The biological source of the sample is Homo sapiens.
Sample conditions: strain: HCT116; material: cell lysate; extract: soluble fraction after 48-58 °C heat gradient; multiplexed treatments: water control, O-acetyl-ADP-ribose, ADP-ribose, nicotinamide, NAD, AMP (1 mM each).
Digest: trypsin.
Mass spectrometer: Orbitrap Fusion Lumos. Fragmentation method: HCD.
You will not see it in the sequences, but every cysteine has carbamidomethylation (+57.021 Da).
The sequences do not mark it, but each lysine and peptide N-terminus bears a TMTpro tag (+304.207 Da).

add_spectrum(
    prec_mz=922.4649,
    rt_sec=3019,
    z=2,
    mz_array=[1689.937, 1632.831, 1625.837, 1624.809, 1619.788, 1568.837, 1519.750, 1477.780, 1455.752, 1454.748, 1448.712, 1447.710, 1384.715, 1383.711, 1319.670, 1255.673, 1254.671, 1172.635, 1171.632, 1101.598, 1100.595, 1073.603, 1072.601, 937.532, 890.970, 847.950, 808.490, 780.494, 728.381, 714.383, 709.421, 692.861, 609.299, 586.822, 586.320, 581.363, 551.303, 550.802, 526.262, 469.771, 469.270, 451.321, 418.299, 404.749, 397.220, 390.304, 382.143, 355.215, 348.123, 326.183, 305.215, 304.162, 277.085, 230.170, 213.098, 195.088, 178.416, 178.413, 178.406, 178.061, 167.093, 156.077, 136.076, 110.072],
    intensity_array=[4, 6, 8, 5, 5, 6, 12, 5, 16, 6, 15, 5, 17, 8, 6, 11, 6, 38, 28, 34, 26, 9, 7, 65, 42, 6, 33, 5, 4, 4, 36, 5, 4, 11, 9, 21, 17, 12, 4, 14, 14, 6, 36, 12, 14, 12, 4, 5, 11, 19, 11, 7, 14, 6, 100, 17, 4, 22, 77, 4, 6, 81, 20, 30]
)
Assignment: LYQVEYAM[Oxidation]EAIGH, 99%
Mods: oxidation on M8 | Calculated monoisotopic mass: 1842.9147 Da | Species: Homo sapiens
Annotation:
213.098: y2
156.077: y1
937.532: b5
1172.635: b7 M+1
709.421: b3
418.299: b1
1101.598: b6 M+1
808.490: b4
110.072: imm H
1171.632: b7
1100.595: b6
581.363: b2
136.076: imm Y
326.183: y3
195.088: y2-H2O
397.220: y4
277.085: M[Oxidation]E internal
390.304: a1
348.123: AM[Oxidation]E internal
305.215: intact tag
1383.711: b9-CH4SO
1072.601: a6
1254.671: b8-CH4SO
1454.748: b10-CH4SO
1447.710: b9
780.494: a4
526.262: y5
609.299: y6-CH4SO
382.143: YAM[Oxidation] internal